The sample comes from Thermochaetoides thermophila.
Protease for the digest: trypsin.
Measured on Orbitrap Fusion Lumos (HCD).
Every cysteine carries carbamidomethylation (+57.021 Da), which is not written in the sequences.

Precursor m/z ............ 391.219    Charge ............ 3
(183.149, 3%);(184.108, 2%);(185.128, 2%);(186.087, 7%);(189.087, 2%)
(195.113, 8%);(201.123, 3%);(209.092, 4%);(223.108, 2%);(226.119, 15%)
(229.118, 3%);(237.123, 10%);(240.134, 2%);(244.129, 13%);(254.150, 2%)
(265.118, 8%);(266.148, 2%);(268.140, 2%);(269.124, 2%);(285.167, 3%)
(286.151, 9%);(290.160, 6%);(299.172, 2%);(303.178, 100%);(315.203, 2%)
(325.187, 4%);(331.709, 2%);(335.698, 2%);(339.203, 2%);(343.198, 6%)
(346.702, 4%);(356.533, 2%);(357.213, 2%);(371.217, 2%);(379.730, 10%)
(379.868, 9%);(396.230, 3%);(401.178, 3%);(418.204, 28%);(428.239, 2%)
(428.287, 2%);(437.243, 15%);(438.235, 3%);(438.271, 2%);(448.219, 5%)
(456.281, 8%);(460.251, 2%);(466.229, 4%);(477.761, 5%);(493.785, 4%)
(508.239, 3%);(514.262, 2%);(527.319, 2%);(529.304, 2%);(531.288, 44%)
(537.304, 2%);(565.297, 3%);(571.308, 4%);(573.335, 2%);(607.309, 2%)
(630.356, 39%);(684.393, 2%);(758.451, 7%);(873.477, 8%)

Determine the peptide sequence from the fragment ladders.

The precursor at m/z 391.219 with charge 3+ has a neutral mass of 1170.635 Da.

y ions read from the C-terminal end; the starting point is water plus a proton (19.018):
y2 303.178: +284.160 = possibly Q + R (order not shown)
y3 418.204: +115.026 = D
y4 531.288: +113.084 = L/I
y5 630.356: +99.068 = V
y6 758.451: +128.095 = K
y7 873.477: +115.026 = D
From the end of the y ladder to the whole peptide (MH+): 298.17 = residues left unassigned

b ladder from the N-terminus, baseline proton = 1.007:
b2 186.087: +185.080 = possibly A + N, or G + Q (order not shown)
b3 299.172: +113.085 = L/I

These steps get as far as [185.080]LDKVLD[284.160], leaving the gaps open. L stands for leucine or isoleucine, which have the same mass.

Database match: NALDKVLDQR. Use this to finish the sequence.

- NA: calculated 185.080, observed 185.080
- QR: calculated 284.160, observed 284.160
Peptide mass: 1170.636 Da (calculated).

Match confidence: near certain, 99%
Peak identities: 303.178 is y2, 418.204 is y3, 531.288 is y4, 266.148 is y4²⁺, 630.356 is y5, 758.451 is y6, 379.730 is y6²⁺, 873.477 is y7, 437.243 is y7²⁺, 493.785 is y8²⁺, 529.304 is y9²⁺, 186.087 is b2, 299.172 is b3, 285.167 is y2-H2O, 286.151 is y2-NH3, 401.178 is y3-NH3, 514.262 is y4-NH3, 371.217 is y6-NH3²⁺, 428.239 is y7-H2O²⁺, 185.128 is internal-AL, 201.123 is internal-LD-CO, 229.118 is internal-LD, 244.129 is internal-DK, 343.198 is internal-DKV, 357.213 is internal-LDK, 456.281 is internal-LDKV